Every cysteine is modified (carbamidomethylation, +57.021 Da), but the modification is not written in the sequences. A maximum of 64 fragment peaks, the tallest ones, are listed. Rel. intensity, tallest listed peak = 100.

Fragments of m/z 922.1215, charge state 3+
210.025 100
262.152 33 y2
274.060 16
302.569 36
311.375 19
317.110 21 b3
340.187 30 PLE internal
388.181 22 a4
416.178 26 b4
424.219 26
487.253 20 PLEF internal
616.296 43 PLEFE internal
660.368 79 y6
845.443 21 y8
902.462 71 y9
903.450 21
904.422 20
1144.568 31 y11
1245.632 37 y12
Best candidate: SDNVFDIPLEFEITNQGGQPTTVSR 0.90
Modifications: none
Molecular formula: C120H186N32O43
Theoretical neutral mass: 2763.3352 Da
Error: +2.7 ppm
Bond coverage: 8 of 24
Protein's organism: Aspergillus brasiliensis
Observed mass: 2763.343 Da

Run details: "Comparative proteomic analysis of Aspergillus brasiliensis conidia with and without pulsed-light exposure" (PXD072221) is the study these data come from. This one is from Aspergillus brasiliensis CBS 101740. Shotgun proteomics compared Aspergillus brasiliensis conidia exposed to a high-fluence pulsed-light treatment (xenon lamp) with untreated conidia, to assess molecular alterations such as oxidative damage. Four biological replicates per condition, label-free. Sample conditions: strain: CBS 101740; material: conidia; treatment: pulsed light; dose: 1.24 J/cm2. Digestion: trypsin. Source instrument: Q Exactive HF.